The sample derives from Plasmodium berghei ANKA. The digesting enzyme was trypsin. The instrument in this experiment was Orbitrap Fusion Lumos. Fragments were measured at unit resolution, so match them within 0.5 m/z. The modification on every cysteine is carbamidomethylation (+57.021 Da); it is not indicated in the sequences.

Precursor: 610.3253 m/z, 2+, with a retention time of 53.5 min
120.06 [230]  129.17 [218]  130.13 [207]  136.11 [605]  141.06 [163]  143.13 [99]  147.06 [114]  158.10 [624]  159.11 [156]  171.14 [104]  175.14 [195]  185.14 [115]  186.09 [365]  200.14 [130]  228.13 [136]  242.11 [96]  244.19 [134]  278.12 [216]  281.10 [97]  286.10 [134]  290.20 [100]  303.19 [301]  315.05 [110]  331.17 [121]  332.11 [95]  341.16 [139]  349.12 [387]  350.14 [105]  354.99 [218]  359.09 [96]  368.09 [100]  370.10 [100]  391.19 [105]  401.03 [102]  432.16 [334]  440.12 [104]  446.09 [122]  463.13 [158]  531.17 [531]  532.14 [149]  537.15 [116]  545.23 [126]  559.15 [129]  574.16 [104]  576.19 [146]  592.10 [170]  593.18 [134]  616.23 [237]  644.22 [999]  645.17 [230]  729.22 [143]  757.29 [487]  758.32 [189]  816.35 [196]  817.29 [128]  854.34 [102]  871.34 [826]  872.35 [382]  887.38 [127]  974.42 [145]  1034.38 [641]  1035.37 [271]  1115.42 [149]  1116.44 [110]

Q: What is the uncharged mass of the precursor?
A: 1218.636 Da, the result of (m/z minus 1.00728) times 2.

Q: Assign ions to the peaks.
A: 175.14 -> y(1)+, 303.19 -> y(2)+, 432.16 -> y(3)+, 531.17 -> y(4)+, 644.22 -> y(5)+, 757.29 -> y(6)+, 871.34 -> y(7)+, 1034.38 -> y(8)+, 186.09 -> b(2)+, 349.12 -> b(3)+, 463.13 -> b(4)+, 576.19 -> b(5)+, 286.10 -> y(2)-NH3+, 854.34 -> y(7)-NH3+, 331.17 -> b(3)-H2O+, 446.09 -> b(4)-NH3+, 559.15 -> b(5)-NH3+, 158.10 -> a(2)+, 136.11 -> imm(Y), 350.14 -> b(3)+ isotope, 532.14 -> y(4)+ isotope, 645.17 -> y(5)+ isotope, 758.32 -> y(6)+ isotope, 872.35 -> y(7)+ isotope, 1035.37 -> y(8)+ isotope

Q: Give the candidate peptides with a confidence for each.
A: NAYNILVEQR (prob. 99%)

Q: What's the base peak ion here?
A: Identity of m/z 644.22: y(5)+ - the last 5 residues (LVEQR), charge 1+.